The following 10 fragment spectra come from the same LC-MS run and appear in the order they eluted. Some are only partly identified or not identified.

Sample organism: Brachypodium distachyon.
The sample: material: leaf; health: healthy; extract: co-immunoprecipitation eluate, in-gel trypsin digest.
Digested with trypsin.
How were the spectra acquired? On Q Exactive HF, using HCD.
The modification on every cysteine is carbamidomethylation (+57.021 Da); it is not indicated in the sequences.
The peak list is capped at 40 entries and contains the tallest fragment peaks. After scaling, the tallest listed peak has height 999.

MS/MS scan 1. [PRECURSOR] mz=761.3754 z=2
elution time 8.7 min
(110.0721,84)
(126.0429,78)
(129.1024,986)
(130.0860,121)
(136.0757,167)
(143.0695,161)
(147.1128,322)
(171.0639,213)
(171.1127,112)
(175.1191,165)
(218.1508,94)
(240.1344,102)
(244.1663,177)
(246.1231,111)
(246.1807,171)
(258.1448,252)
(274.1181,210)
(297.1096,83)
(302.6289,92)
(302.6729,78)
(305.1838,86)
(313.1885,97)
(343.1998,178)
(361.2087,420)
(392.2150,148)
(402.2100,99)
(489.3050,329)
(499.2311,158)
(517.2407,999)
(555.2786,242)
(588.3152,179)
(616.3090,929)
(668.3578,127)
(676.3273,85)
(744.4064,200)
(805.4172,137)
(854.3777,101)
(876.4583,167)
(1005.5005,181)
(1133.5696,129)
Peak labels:
110.0721 H immonium
129.1024 y(1)-18
130.0860 y(1)-17
136.0757 Y immonium
147.1128 y(1)
171.1127 b(2)
218.1508 y(2)
240.1344 b(3)-18
258.1448 b(3)
305.1838 y(3)
392.2150 y(4)
499.2311 b(5)-18
517.2407 b(5)
555.2786 y(5)
668.3578 y(6)
676.3273 y(12)^2+
805.4172 y(7)
854.3777 b(8)
876.4583 y(8)
1005.5005 y(9)
1133.5696 y(10)
Match: LGSMQEAHIYSSAK (confidence 99%)
PTMs: none; Bonds covered: 12 of 13; Protein: Beta-galactosidase (BRADI_4g07990v3, A0A0Q3L2U5); Species: Brachypodium distachyon; Order not fixed by the main ion series: L1-G2

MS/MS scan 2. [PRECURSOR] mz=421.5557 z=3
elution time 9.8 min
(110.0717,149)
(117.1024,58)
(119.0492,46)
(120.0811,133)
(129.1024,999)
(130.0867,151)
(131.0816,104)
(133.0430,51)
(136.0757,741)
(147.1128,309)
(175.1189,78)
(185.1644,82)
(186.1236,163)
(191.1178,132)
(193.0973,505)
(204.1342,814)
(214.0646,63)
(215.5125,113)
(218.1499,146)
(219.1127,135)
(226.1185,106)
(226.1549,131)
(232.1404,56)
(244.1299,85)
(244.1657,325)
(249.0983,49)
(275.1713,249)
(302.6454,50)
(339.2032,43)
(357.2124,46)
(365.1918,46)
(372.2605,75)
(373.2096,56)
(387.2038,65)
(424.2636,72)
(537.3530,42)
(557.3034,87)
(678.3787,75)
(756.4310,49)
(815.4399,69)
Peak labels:
110.0717 H immonium
120.0811 F immonium
129.1024 y(1)-18
130.0867 y(1)-17
136.0757 Y immonium
147.1128 y(1)
193.0973 a(2)
218.1499 y(2)
365.1918 internal-VQH
678.3787 y(6)
815.4399 y(7)
Match: GYVQHAFLEAK (confidence 90%)
PTMs: none; Bonds covered: 4 of 10; Protein: FAD-binding FR-type domain-containing protein (LOC100838388, I1HJ25); Species: Brachypodium distachyon; Order not fixed by the main ion series: G1-Q4, A6-E9

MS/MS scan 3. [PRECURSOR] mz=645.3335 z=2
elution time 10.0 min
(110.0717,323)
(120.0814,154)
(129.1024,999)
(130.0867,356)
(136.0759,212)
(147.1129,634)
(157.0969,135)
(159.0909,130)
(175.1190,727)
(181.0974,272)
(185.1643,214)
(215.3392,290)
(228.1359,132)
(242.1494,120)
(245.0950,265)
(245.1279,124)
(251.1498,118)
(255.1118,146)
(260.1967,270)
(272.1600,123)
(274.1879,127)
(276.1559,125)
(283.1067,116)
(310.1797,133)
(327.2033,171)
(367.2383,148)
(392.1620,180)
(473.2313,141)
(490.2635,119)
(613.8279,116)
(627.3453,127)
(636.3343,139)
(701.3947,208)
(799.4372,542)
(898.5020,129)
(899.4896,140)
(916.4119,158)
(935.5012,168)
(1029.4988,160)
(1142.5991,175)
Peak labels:
120.0814 F immonium
129.1024 y(1)-18
130.0867 y(1)-17
136.0759 Y immonium
147.1129 y(1)
181.0974 b(2)-64
245.0950 b(2)
310.1797 y(2)
327.2033 internal-PTK
392.1620 b(3)
473.2313 y(3)
490.2635 internal-PTKY
636.3343 p-18^2+
799.4372 y(6)
898.5020 y(7)
Match: M[Oxidation]PFVPTKYYK (confidence 99%)
PTMs: oxidation on M1; Bonds covered: 6 of 9; Protein: Aminomethyltransferase (LOC100824957, I1J202); Species: Brachypodium distachyon; Order not fixed by the main ion series: M1-P2, P5-K7

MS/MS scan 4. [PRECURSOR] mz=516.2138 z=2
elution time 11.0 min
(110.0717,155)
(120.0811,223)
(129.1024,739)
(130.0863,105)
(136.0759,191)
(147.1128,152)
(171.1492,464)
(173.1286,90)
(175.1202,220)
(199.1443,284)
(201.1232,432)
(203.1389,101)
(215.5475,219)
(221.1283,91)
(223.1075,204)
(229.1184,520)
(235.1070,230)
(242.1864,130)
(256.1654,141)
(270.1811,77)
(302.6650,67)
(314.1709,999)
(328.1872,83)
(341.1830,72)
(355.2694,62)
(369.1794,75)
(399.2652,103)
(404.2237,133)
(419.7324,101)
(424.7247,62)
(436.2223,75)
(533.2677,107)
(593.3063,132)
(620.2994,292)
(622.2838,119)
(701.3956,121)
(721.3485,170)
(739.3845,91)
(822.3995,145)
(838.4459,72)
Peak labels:
120.0811 F immonium
129.1024 y(1)-18
130.0863 y(1)-17
147.1128 y(1)
201.1232 y(2)-17
235.1070 a(2)
436.2223 y(4)
622.2838 y(6)
Match: DFM[Oxidation]ADMSAK (confidence 90%)
PTMs: oxidation on M3; Bonds covered: 3 of 8; Protein: 4-hydroxy-7-methoxy-3-oxo-3,4-dihydro-2H-1,4-benzoxazin-2-yl glucosidebeta-D-glucosidase (BRADI_2g09200v3, A0A0Q3ICQ0); Species: Brachypodium distachyon; Order not fixed by the main ion series: D1-M3, A4-D5, M6-A8

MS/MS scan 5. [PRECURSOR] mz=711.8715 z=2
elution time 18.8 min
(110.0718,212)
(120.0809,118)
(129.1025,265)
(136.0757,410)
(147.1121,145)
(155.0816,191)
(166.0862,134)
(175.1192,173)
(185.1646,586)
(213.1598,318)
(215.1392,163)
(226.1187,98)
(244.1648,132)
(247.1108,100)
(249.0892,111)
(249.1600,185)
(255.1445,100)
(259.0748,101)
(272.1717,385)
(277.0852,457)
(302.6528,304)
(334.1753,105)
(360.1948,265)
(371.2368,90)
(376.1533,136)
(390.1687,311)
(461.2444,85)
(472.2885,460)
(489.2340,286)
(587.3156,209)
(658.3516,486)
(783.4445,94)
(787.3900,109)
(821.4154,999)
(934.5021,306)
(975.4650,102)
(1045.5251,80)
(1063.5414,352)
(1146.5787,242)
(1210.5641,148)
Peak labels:
136.0757 Y immonium
175.1192 y(1)
185.1646 a(2)
213.1598 b(2)
247.1108 internal-VM[Oxidation]
249.0892 internal-M[Oxidation]E-28
255.1445 y(2)-17
259.0748 internal-M[Oxidation]E-18
272.1717 y(2)
277.0852 internal-M[Oxidation]E
360.1948 b(3)
371.2368 y(3)
376.1533 internal-VM[Oxidation]E
390.1687 internal-M[Oxidation]EL
461.2444 a(4)
472.2885 y(4)
489.2340 b(4)
587.3156 y(5)
658.3516 y(6)
821.4154 y(7)
934.5021 y(8)
1045.5251 y(9)-18
1063.5414 y(9)
1146.5787 y(10)-64
Match: IVM[Oxidation]ELYADTVPR (confidence 99%)
PTMs: oxidation on M3; Bonds covered: 10 of 11; Protein: Peptidyl-prolyl cis-trans isomerase (LOC100844579, I1HWJ6); Species: Brachypodium distachyon; Order not fixed by the main ion series: I1-V2

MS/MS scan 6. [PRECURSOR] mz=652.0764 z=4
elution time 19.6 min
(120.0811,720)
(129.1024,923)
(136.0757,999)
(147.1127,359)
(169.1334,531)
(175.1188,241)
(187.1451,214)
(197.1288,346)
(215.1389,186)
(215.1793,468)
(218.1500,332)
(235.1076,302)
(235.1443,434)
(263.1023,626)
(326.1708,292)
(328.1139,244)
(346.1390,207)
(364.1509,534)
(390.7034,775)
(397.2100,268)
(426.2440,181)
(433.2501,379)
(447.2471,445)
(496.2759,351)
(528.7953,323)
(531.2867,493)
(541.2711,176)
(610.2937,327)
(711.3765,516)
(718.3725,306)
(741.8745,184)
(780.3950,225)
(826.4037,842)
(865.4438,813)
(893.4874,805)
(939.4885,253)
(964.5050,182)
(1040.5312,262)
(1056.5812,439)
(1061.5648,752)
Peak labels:
136.0757 Y immonium
175.1188 y(1)
235.1443 a(2)
528.7953 y(9)^2+
741.8745 y(13)^2+
1056.5812 y(9)
Match: VYPLDAVYDSPDDVPEDVKANKR (confidence 60%) / another sequence or form (confidence 40%)

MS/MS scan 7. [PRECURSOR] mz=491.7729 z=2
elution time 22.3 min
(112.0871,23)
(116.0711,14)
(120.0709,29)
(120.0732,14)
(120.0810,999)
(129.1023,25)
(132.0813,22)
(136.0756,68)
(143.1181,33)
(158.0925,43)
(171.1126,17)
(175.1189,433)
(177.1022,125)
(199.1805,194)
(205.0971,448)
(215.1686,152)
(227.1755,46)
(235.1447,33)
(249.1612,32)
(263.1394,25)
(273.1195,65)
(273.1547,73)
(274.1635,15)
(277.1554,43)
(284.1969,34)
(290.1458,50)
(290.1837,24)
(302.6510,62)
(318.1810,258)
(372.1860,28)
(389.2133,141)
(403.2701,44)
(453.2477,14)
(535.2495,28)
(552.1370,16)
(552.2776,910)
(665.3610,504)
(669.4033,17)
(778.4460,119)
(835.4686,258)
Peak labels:
112.0871 R-17 immonium
120.0810 F immonium
136.0756 Y immonium
143.1181 internal-GL-28
158.0925 y(1)-17
171.1126 internal-GL
175.1189 y(1)
177.1022 a(2)
199.1805 internal-LI-28
205.0971 b(2)
227.1755 internal-LI
235.1447 internal-YV-28
249.1612 internal-IY-28
263.1394 internal-YV
273.1195 y(2)-17
277.1554 internal-IY
284.1969 internal-GLI
290.1458 y(2)
290.1837 a(3)
318.1810 b(3)
372.1860 y(3)-17
389.2133 y(3)
535.2495 y(4)-17
552.2776 y(4)
665.3610 y(5)
778.4460 y(6)
835.4686 y(7)
Match: FGLIYVDR (confidence 99%)
PTMs: none; Bonds covered: 7 of 7; Order not fixed by the main ion series: none

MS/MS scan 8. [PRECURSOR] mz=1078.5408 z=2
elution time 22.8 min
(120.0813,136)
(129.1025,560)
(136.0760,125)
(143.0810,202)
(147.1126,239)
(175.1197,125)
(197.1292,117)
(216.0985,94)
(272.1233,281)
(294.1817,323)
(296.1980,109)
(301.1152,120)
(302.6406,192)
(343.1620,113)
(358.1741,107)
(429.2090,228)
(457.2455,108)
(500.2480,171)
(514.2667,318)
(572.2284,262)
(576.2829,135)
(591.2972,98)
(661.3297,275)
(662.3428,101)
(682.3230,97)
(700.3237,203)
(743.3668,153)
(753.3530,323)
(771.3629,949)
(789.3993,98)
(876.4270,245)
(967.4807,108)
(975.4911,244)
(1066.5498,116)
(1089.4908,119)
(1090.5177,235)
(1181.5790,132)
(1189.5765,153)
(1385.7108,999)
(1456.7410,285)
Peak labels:
120.0813 F immonium
129.1025 y(1)-18
136.0760 Y immonium
143.0810 b(2)
147.1126 y(1)
197.1292 internal-PV
216.0985 internal-SQ
272.1233 b(3)
294.1817 y(2)
296.1980 internal-PVV
301.1152 internal-AGGD
343.1620 b(4)
358.1741 internal-GGDK
457.2455 y(3)
514.2667 y(4)
572.2284 b(7)
591.2972 b(13)^2+
661.3297 y(5)
682.3230 b(8)-18
700.3237 b(8)
743.3668 a(9)
753.3530 b(9)-18
771.3629 b(9)
789.3993 y(6)
876.4270 y(7)
967.4807 b(11)
975.4911 y(8)
1066.5498 b(12)
1090.5177 y(9)
1181.5790 b(13)
1189.5765 y(10)
1385.7108 y(12)
1456.7410 y(13)
Match: AAEAGGDKAPVVDVSQFGYFK (confidence 99%)
PTMs: none; Bonds covered: 16 of 20; Protein: Large ribosomal subunit protein uL15/eL18 domain-containing protein (LOC100830392, I1GSF2); Species: Brachypodium distachyon; Order not fixed by the main ion series: G5-D7, P10-V11

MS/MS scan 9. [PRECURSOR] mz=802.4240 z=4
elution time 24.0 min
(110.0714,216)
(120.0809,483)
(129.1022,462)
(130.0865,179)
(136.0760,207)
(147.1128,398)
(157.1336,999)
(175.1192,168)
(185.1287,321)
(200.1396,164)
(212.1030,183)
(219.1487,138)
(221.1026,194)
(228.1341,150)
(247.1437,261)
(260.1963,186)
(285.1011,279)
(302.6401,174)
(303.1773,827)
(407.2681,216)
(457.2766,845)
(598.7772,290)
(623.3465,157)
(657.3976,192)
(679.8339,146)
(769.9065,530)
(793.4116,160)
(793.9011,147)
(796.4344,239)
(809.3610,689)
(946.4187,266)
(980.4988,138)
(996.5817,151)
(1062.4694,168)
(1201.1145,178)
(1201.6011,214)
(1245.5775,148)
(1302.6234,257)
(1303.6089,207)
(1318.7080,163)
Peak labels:
110.0714 H immonium
120.0809 F immonium
129.1022 y(1)-18
130.0865 y(1)-17
147.1128 y(1)
157.1336 a(2)
185.1287 b(2)
457.2766 y(4)
657.3976 y(6)
1201.1145 y(21)^2+
1201.6011 y(11)-17
Match: AINTGLVHPSINQFNREPAVEFDTVPNVK (confidence 60%) / another sequence or form (confidence 40%)

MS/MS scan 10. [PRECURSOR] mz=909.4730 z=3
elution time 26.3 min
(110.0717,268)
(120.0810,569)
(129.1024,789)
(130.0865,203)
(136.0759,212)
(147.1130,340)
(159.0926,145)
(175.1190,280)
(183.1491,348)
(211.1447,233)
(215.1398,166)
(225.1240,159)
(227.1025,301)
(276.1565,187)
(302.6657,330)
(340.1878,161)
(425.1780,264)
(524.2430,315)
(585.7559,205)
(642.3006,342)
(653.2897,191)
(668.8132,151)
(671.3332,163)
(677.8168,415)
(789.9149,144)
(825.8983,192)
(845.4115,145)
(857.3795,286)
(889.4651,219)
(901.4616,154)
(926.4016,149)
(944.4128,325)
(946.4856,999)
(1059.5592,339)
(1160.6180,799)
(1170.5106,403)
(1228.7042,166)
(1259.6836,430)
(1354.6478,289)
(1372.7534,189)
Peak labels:
110.0717 H immonium
120.0810 F immonium
129.1024 y(1)-18
130.0865 y(1)-17
147.1130 y(1)
215.1398 internal-TI
227.1025 internal-PE
276.1565 y(2)
340.1878 internal-PEL
425.1780 b(4)
524.2430 b(5)
585.7559 b(11)^2+
642.3006 b(12)^2+
653.2897 b(6)
668.8132 b(13)-18^2+
677.8168 b(13)^2+
857.3795 b(8)
889.4651 y(8)
926.4016 b(9)-18
944.4128 b(9)
946.4856 y(9)
1059.5592 y(10)
1160.6180 y(11)
1170.5106 b(11)
1259.6836 y(12)
Match: EASHVEGFSPELALVTIGGGKELEEK (confidence 98%)
PTMs: none; Bonds covered: 15 of 25; Protein: proline--tRNA ligase (LOC100829224, I1H3G0); Species: Brachypodium distachyon; Order not fixed by the main ion series: E1-H4, G7-F8, P10-E11, G19-E24